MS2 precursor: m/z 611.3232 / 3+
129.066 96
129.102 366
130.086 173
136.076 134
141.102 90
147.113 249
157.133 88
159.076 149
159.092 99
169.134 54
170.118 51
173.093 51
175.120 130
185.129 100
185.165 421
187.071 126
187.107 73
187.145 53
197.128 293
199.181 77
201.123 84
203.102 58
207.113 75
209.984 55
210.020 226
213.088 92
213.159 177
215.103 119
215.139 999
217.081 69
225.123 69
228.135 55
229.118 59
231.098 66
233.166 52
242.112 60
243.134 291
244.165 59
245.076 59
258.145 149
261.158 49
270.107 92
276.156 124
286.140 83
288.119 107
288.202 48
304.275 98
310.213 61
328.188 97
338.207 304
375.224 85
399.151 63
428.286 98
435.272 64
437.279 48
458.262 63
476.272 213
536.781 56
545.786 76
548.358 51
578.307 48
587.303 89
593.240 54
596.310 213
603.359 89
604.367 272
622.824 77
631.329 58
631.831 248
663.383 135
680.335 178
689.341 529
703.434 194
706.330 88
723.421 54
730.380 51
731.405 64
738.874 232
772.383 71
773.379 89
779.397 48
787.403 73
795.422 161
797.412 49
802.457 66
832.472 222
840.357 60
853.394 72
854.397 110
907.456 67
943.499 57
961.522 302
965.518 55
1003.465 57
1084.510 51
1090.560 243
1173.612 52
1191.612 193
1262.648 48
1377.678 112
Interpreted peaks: y_1 +K at 147.113 | y_2 +E at 276.156 | y_3 +V at 375.224 | y_4 +T at 476.272 | y_5 +K at 604.367 | y_6 +V at 703.434 | y_7 +E at 832.472 | y_8 +E at 961.522 | y_9 +E at 1090.560 | y_9²⁺ at 545.786 | y_10 +T at 1191.612 | y_10²⁺ at 596.310 | y_11 +A at 1262.648 | y_11²⁺ at 631.831 | y_12 +D at 1377.678 | y_12²⁺ at 689.341 | y_13²⁺ +V at 738.874 | y_14²⁺ +L at 795.422 | b_2 +EI at 243.134 | y_1-H2O at 129.102 | y_1-NH3 at 130.086 | y_2-H2O at 258.145 | y_4-H2O at 458.262 | y_9-H2O²⁺ at 536.781 | y_10-H2O²⁺ at 587.303 | y_11-H2O²⁺ at 622.824 | y_12-H2O²⁺ at 680.335 | b_2-H2O at 225.123 | b_3-H2O at 338.207 | b_4-H2O at 437.279 | a_2 at 215.139 | internal DA-CO at 159.076 | internal AT at 173.093 | internal LV-CO at 185.165 | internal DA at 187.071 | internal VD-CO at 187.107 | internal TV at 201.123 | internal TE-CO at 203.102 | internal TE-H2O at 213.088 | internal LV at 213.159 | internal VD at 215.103 | internal EV at 229.118 | internal TE at 231.098 | internal DAT-H2O at 270.107 | internal VDA at 286.140 | internal DAT at 288.119 | internal LVD at 328.188 | internal VKTV at 428.286
Match: EILVDATEEEVKTVEK
Est. probability: 0.99
Lower-ranked matches: nothing close
Cleavages seen: 14 of 15
Protein match: Ubiquitin carboxyl-terminal hydrolase (TGGT1_311090, A0A125YG09)
Location: 569-584
Species: Toxoplasma gondii
Stretches of unproven order: E1-I2

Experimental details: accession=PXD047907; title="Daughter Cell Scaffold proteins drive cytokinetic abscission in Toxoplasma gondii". In terms of species, the sample is from Toxoplasma gondii GT1. Sample details: material: tachyzoites. Proteolytic enzyme: trypsin. MS instrument: Q Exactive.